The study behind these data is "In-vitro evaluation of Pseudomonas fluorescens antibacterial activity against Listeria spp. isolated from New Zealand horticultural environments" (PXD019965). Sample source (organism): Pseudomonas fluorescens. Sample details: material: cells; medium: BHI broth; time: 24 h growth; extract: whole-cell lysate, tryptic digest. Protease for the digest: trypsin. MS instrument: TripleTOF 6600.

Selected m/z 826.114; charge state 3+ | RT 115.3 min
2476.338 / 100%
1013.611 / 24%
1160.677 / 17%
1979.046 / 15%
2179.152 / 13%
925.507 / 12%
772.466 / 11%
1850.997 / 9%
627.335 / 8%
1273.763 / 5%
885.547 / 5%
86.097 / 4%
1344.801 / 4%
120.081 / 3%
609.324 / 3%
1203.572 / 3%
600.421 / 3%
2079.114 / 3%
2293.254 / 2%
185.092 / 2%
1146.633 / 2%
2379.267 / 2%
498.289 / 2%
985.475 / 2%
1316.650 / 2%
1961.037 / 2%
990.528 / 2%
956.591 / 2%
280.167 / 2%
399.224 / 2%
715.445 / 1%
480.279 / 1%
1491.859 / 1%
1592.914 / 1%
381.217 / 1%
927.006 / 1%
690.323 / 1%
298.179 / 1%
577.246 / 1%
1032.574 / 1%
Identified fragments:
2476.338	p
1013.611	y10
1160.677	y11
1979.046	y18
2179.152	y20
925.507	y17^2
772.466	y7
627.335	b6
1273.763	y12
885.547	y8
86.097	immonium L/I
1344.801	y13
120.081	immonium F
609.324	b6-H2O
1203.572	b11
600.421	y5
185.092	b2
1146.633	y21^2
2379.267	y22
498.289	b5
985.475	b9
1316.650	b12
1961.037	y18-H2O
956.591	y9
280.167	b3-H2O
399.224	b4
715.445	y6
480.279	b5-H2O
1491.859	y14
1592.914	y15
381.217	b4-H2O
298.179	b3
577.246	int(PC(+57.02)TFA)
Proposed sequence: PSITVEPC(+57.02)TFALFGALGDLALRK (very strong, 99%)
Modifications: carbamidomethylation on C8; Explained intensity: 93%; Backbone bonds with an ion: 17 of 22; Measured neutral mass: 2475.320 Da; Order not shown by the fragments: P7-C8, L19-K23